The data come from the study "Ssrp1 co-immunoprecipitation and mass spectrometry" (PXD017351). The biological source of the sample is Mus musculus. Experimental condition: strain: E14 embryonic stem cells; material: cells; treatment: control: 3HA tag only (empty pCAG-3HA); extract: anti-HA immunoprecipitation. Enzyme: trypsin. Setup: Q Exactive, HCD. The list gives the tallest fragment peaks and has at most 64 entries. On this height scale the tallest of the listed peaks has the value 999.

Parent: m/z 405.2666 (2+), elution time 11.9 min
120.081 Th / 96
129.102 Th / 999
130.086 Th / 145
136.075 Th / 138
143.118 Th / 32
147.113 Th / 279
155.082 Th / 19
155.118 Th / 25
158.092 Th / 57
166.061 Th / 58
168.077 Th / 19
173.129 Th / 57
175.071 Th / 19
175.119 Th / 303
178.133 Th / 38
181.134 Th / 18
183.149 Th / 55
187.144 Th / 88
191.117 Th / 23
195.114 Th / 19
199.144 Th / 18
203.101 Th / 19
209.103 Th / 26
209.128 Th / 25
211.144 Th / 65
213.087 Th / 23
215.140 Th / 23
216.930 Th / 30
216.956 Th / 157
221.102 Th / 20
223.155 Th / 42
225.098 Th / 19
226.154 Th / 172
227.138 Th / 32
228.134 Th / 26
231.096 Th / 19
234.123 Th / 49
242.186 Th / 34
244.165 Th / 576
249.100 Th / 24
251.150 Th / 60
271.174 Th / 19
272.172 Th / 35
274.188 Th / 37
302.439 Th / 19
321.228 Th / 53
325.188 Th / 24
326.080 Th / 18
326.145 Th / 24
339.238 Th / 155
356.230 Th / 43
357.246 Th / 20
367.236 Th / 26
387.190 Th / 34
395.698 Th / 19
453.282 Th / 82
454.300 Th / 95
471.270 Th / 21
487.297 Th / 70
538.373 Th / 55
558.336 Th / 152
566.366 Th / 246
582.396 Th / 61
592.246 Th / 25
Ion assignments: 129.10 -> y1-H2O+ | 130.09 -> y1-NH3+ | 147.11 -> y1+ | 226.15 -> y2-H2O+ | 227.14 -> y2-NH3+ | 228.13 -> b3+ | 244.17 -> y2+ | 339.24 -> y3-H2O+ | 356.23 -> b4+ | 357.25 -> y3+ | 453.28 -> b5+ | 454.30 -> y4+ | 538.37 -> a6+ | 566.37 -> b6+ | 582.40 -> y5+
Potential peptides:
1. GGIKPIPK, 95%
Formula: C38H68N10O9
Matched intensity: 57%
Bonds covered: 5 of 7
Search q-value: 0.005
Observed mass: 808.519 Da